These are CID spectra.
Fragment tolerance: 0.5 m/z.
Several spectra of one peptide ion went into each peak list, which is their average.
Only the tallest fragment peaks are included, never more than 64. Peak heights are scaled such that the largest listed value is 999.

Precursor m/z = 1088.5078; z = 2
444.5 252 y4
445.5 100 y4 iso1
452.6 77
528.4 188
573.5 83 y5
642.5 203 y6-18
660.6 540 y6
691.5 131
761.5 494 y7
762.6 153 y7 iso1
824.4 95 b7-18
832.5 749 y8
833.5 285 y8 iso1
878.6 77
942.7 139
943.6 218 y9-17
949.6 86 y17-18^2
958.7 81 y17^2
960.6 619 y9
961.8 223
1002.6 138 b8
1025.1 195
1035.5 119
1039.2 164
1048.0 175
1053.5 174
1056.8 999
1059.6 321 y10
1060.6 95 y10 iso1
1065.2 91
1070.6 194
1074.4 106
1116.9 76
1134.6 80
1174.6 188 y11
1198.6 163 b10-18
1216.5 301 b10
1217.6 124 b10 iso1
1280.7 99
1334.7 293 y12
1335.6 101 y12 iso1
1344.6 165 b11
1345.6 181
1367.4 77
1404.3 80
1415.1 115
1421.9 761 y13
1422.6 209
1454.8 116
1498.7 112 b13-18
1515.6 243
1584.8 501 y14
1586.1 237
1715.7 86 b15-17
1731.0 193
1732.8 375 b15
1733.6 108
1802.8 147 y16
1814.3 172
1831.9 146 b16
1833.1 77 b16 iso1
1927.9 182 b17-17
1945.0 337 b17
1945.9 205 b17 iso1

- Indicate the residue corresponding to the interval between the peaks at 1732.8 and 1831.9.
  The observed gap, 99.1, agrees with the residue mass of valine (V), 99.1.

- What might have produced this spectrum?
  LM[+15.9949]LAM[+15.9949]YSC[+57.0215]DVQATSEVLGR 0.99

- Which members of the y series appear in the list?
  y4, y5, y6, y7, y8, y9, y10, y11, y12, y13, y14, y16 and y17.